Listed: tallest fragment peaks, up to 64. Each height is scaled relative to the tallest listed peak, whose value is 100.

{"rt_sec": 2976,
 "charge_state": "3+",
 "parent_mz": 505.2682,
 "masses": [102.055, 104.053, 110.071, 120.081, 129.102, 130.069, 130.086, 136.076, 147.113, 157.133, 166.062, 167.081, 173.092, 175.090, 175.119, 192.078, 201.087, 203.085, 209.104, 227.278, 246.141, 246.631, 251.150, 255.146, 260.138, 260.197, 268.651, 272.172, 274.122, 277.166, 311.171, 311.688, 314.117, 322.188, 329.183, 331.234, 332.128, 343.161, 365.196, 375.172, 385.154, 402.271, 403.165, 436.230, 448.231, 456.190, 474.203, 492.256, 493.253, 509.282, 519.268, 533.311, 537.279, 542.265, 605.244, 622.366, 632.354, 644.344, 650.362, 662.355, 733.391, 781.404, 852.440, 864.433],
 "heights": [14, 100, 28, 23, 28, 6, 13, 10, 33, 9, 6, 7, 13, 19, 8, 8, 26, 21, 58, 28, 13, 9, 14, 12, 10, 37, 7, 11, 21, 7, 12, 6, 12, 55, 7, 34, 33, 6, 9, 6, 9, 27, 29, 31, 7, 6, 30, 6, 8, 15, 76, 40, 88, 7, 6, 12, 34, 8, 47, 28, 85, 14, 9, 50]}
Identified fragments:
- 104.053: immonium M
- 537.279: b5
- 733.391: y7
- 519.268: b5-H2O
- 209.104: b2
- 322.188: b3
- 864.433: y8
- 650.362: b6
- 533.311: y5
- 260.197: y2
- 331.234: y3
- 632.354: b6-H2O
- 147.113: y1
- 332.128: int(MAE)
- 436.230: b4
- 403.165: int(AEMA)
- 129.102: y1-H2O
- 662.355: y6
- 110.071: immonium H
- 402.271: y4
- 201.087: int(AE)
- 203.085: int(MA)
- 274.122: int(MAA)
- 175.090: int(MA-CO)
- 509.282: a5
- 251.150: int(HL)
- 781.404: b7
- 102.055: immonium E
- 130.086: y1-NH3
- 173.092: int(AE-CO)
- 314.117: int(MAE-H2O)
- 311.171: int(LNT-H2O)
- 622.366: a6
- 260.138: b5-H2O++
- 852.440: b8
- 365.196: int(HLN)
- 644.344: y6-H2O
- 329.183: int(LNT)
Best candidate: AHLNTLMAEMAALK
Assignment confidence: 99%
Mods: none; Molecular formula: C65H112N18O19S2; Monoisotopic mass: 1512.7793 Da; Precursor error: +2.3 ppm; Backbone bonds with an ion: 12 of 13; Precursor neutral mass: 1512.783 Da

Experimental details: Digestion protease: trypsin. The method of fragmentation was HCD.